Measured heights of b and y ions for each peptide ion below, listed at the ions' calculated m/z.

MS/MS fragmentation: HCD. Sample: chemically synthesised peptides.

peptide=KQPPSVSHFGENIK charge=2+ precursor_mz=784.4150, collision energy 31
pk 656.338 100 "y12²⁺"
pk 1311.669 36 "y12"
pk 607.812 12 "y11²⁺"
pk 257.161 9 "b2"
pk 1214.616 8 "y11"
pk 711.362 6 "b13²⁺"
pk 931.463 5 "y8"
pk 707.372 4 "y6"
pk 147.113 3 "y1"
pk 560.304 3 "y5"
pk 844.431 3 "y7"
pk 1117.564 3 "y10"
pk 260.197 2 "y2"
pk 354.214 2 "b3"
pk 374.240 2 "y3"
pk 559.285 2 "y10²⁺"
pk 654.820 2 "b12²⁺"
pk 1030.532 2 "y9"

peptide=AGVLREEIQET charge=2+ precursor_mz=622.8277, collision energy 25
pk 996.547 100 "b9"
pk 868.489 93 "b8"
pk 563.299 46 "b10²⁺"
pk 498.777 42 "b9²⁺"
pk 755.405 34 "b7"
pk 249.108 19 "y2"
pk 377.167 16 "y3"
pk 1125.590 13 "b10"
pk 120.066 11 "y1"
pk 434.748 10 "b8²⁺"
pk 490.251 7 "y4"
pk 228.134 6 "b3"
pk 497.319 6 "b5"
pk 626.362 5 "b6"
pk 1017.521 5 "y8"
pk 378.206 4 "b7²⁺"
pk 904.437 4 "y7"
pk 341.218 1 "b4"

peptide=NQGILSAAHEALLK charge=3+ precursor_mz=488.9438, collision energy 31
pk 470.267 100 "y9²⁺"
pk 526.809 86 "y10²⁺"
pk 243.109 42 "b2"
pk 147.113 38 "y1"
pk 611.861 29 "y12²⁺"
pk 939.526 28 "y9"
pk 355.713 27 "y6²⁺"
pk 426.751 24 "y8²⁺"
pk 710.420 22 "y6"
pk 391.232 20 "y7²⁺"
pk 260.197 18 "y2"
pk 573.361 18 "y5"
pk 781.457 16 "y7"
pk 300.130 13 "b3"
pk 852.494 13 "y8"
pk 444.318 12 "y4"
pk 583.351 12 "y11²⁺"
pk 1052.610 11 "y10"
pk 373.281 5 "y3"
pk 413.214 2 "b4"